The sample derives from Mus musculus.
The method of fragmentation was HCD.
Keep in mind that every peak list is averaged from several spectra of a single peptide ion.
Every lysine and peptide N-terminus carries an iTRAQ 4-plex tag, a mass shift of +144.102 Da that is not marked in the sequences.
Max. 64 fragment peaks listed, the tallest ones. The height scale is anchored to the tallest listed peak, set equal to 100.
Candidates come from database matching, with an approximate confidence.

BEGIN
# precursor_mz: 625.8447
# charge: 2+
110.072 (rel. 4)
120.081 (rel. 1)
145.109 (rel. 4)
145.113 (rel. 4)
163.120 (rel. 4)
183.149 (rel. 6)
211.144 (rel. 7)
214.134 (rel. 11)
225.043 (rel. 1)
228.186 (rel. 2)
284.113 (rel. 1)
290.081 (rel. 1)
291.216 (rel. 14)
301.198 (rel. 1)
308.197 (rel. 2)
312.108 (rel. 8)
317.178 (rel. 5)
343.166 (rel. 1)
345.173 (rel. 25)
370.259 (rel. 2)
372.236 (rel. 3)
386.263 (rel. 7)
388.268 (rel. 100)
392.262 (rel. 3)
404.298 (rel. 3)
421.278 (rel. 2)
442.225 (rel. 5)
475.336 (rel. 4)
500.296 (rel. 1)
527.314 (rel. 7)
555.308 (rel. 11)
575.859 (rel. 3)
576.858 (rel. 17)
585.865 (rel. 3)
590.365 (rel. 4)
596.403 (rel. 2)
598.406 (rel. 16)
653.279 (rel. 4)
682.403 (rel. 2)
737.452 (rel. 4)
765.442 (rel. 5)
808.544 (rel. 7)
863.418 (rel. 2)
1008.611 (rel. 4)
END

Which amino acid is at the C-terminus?
Lysine, written K.

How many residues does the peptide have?
Residues: 8.

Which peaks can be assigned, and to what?
mz,ion
145.109,intact tag
183.149,PI-CO internal
211.144,PI internal
284.113,a1
291.216,y1
308.197,PIP internal
312.108,b1
345.173,b2-H3PO4
370.259,y2-H2O
388.268,y2
421.278,PIPI internal
442.225,b3-H3PO4
555.308,b4-H3PO4
576.858,parent-H3PO4++
598.406,y4
765.442,b6-H3PO4
808.544,y6
863.418,b6

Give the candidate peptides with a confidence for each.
{"S(ph)MPIPIPK": 0.99}

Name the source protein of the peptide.
Specifically androgen-regulated gene protein (Sarg, Q8BI29), residues 443 to 450.

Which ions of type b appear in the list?
b1 and b6.